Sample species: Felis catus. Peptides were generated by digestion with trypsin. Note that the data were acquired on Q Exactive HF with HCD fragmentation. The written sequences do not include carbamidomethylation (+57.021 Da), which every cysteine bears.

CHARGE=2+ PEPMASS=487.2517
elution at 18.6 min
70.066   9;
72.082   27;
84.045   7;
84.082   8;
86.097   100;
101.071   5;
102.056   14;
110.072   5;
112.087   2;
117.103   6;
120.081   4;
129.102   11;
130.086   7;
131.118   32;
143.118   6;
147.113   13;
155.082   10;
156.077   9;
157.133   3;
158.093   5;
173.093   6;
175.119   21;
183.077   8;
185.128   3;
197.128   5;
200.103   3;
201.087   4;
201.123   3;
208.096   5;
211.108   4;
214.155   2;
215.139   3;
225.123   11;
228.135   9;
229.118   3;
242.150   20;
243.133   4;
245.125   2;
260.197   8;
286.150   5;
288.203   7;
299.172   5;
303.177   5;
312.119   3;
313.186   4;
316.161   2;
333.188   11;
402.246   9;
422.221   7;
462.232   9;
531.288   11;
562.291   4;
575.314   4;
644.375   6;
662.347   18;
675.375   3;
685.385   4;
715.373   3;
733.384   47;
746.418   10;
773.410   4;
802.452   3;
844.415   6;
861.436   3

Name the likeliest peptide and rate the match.
EAELEVQR
Posterior probability: 99%

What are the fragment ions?
immonium L/I 86.097, immonium V 72.082, y1 175.119, a1 102.056, y4 531.288, y3 402.246, b2-H2O 183.077, immonium E-H2O 84.045, a2 173.093, y5 644.375, y1-NH3 158.093, y2-NH3 286.150, y2 303.177, immonium Q 101.071, b2 201.087, y6 773.410, b3-H2O 312.119, immonium R-NH3 112.087
Apparently also in the isolation window: LQASIEASR (2+), giving b2 242.150, b3 313.186, y3 333.188, y4 462.232, y5 575.314, y6 662.347, y7 733.384, y8 861.436